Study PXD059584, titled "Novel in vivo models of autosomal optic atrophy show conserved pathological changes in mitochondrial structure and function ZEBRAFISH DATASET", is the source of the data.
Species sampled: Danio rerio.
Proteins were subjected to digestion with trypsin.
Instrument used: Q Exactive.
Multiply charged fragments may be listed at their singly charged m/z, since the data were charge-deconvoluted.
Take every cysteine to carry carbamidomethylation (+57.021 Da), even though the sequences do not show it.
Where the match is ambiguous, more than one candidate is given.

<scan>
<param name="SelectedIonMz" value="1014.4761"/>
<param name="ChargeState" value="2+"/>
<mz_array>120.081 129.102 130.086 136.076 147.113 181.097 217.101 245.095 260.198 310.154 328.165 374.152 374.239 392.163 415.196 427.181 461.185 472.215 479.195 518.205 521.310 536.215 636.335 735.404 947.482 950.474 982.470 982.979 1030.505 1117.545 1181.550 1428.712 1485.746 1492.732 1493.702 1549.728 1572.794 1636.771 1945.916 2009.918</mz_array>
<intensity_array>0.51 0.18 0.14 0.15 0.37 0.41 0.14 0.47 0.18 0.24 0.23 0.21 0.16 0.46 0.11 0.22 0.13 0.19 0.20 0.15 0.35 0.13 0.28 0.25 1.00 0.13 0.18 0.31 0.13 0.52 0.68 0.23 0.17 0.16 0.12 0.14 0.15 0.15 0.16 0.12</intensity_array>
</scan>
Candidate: M[+15.9949]PFSGPTISM[+15.9949]PDVDFNLK 99%
Modifications: oxidation on M1 and oxidation on M10
Elemental formula: C90H138N20O29S2
Bonds covered: 12 of 17
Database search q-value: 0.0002
Protein match: AHNAK nucleoprotein (ahnak, F1QZ50)
Taxon: Danio rerio
Peaks accounted for: 120.081: imm F, 129.102: y1-H2O, 130.086: y1-NH3, 147.113: y1, 181.097: b2-CH4SO, 217.101: a2, 245.095: b2, 260.198: y2, 328.165: b3-CH4SO, 374.152: b3-H2O, 374.239: y3, 392.163: b3, 415.196: b4-CH4SO, 427.181: internal PDVD, 461.185: b4-H2O, 472.215: b5-CH4SO, 479.195: b4, 518.205: b5-H2O, 521.310: y4, 536.215: b5, 636.335: y5, 735.404: y6, 947.482: y8, 982.470: p-CH4SO(2+), 982.979: p-CH4SO(2+) 13C, 1117.545: y10-CH4SO, 1181.550: y10, 1485.746: y14-CH4SO, 1492.732: y13, 1572.794: y15-CH4SO